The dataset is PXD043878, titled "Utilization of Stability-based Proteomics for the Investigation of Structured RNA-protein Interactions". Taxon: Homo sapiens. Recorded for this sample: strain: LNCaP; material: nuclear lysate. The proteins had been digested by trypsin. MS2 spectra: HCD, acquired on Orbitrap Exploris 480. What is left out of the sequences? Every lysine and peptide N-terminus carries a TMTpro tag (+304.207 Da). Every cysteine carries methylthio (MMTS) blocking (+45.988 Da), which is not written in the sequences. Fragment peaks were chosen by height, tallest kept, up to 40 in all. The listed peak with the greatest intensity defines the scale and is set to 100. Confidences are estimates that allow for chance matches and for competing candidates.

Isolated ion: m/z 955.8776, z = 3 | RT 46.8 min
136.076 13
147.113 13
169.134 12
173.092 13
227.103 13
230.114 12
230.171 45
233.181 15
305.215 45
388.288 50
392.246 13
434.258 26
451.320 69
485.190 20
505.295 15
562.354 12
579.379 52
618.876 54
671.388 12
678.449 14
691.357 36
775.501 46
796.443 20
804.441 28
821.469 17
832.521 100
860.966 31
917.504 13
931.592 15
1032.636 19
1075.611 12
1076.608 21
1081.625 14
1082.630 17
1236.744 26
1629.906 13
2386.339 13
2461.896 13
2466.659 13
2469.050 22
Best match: EAGELKPEEEITVGPVQK, 99%
Modifications: only the fixed ones | Monoisotopic mass: 2864.6317 Da | Mass error: -7.2 ppm | Intensity explained: 66% | Cleavages seen: 14 of 17 | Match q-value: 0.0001 | Organism: Homo sapiens | Measured neutral mass: 2864.611 Da
Peak assignments: 227.103 (internal-PE), 305.215 (whole tag), 434.258 (b1), 451.320 (y1), 485.190 (internal-PEEE), 505.295 (b2), 562.354 (y2-NH3), 579.379 (y2), 618.876 (b6++), 678.449 (y3), 691.357 (b4), 775.501 (y4), 796.443 (b9++), 804.441 (b5), 832.521 (y5), 860.966 (b10++), 917.504 (b11++), 931.592 (y6), 1032.636 (y7), 1236.744 (b6), 1629.906 (y12)